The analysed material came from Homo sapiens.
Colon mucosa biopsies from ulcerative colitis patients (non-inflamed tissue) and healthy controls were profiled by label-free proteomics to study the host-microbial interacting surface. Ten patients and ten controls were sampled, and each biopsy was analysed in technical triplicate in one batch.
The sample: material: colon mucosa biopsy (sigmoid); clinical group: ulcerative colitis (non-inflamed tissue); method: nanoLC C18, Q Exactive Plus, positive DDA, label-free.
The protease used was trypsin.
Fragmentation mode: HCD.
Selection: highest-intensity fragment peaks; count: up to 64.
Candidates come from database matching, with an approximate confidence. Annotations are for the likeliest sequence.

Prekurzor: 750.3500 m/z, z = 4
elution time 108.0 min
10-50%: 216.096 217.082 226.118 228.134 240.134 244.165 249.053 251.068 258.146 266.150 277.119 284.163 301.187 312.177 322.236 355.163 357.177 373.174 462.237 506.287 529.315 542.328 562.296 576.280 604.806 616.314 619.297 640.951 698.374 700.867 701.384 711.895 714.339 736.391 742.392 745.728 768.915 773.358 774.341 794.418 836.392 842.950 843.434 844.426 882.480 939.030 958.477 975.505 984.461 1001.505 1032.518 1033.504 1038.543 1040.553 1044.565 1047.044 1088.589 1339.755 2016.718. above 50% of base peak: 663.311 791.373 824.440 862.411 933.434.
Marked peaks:
862.411,y7
933.434,y8
663.311,y5
791.373,y6
1032.518,y9
576.280,y4
462.237,y3
774.341,y6-NH3
773.358,y6-H2O
258.146,y2-H2O
Likeliest peptide: N(+0.98)SQDDYDEERKTNLSAVVAAQSNWEK
Certainty: 40%
Other contenders: NSQDDYDEERKTNLSAVVAAQSNWEK at M+1 [30%]; NSQDDYDEERKTN(+0.98)LSAVVAAQSNWEK [15%]
Protein match: Signal recognition particle subunit SRP72 (SRP72, O76094)
Residues: 138-163